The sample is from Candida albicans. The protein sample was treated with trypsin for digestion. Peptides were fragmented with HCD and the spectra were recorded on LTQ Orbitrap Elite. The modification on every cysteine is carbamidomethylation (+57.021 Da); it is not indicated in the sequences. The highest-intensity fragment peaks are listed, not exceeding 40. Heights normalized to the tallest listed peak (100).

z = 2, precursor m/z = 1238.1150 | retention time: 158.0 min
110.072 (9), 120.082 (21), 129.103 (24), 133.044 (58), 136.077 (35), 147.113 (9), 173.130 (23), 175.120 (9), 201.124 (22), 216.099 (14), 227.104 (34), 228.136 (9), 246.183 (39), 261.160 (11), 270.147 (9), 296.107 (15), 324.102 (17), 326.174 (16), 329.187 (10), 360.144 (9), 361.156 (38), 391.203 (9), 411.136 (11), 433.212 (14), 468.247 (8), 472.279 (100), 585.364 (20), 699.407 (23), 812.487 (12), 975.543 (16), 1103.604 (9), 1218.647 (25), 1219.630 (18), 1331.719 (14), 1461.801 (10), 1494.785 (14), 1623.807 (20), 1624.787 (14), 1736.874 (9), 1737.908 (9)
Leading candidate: SLCYSQLEYIDQYLNLPEVK
Estimated confidence: confident
Molecular formula: C112H171N25O36S
Intensity explained: 78%
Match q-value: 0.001
Order not fixed by the main ion series: S1-L2, Y4-L7, P17-E18
Fragment assignments:
mz,ion
147.113,y1
246.183,y2
472.279,y4
585.364,y5
699.407,y6
812.487,y7
975.543,y8
1103.604,y9
1218.647,y10
1331.719,y11
1494.785,y12
1623.807,y13
201.124,b2
361.156,b3
129.103,y1-H2O
173.130,a2
216.099,int(SQ)
227.104,int(PE)
228.136,int(LN)
296.107,int(CY-CO)
324.102,int(CY)
326.174,int(PEV)
411.136,int(CYS)
133.044,Imm-C(cam)
136.077,Imm-Y